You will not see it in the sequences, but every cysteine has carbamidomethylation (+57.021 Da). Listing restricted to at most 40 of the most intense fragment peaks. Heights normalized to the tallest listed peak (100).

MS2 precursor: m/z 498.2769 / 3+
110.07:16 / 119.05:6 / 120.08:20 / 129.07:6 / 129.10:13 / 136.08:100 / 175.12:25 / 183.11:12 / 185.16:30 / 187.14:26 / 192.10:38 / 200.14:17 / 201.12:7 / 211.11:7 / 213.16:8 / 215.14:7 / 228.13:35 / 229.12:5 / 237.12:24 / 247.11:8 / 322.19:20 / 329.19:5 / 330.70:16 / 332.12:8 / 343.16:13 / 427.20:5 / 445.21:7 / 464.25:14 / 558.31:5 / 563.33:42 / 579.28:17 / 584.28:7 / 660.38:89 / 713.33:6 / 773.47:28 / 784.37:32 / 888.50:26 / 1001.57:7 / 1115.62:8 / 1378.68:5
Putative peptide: YTINLDLPPYKR [near certain]
Elemental formula: C70H109N17O19
Precursor error: +0.2 ppm
Share of listed intensity explained: 65%
Bonds covered: 7 of 11
From protein: Acid ceramidase (ASAH1, Q13510)
Location: 50-61
Species: Homo sapiens
Neutral mass: 1491.809 Da
Marked peaks:
136.08 → imm. Y
175.12 → y_1
187.14 → int TI-CO
200.14 → int IN-CO
215.14 → int TI
228.13 → int IN
237.12 → a_2
247.11 → b_2-H2O
322.19 → y_5-NH3++
329.19 → int TIN
330.70 → y_5++
343.16 → int NLD
558.31 → y_9++
563.33 → y_4
660.38 → y_5
773.47 → y_6
888.50 → y_7
1001.57 → y_8
1115.62 → y_9

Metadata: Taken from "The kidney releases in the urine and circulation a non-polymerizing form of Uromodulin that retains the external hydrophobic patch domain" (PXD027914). Sampled organism(s): Homo sapiens. Sample conditions: material: urine; method: Orbitrap Exploris 480, FAIMS 3 compensation voltages, 180 min gradient. Digestion of the proteins employed trypsin. MS/MS fragmentation: HCD.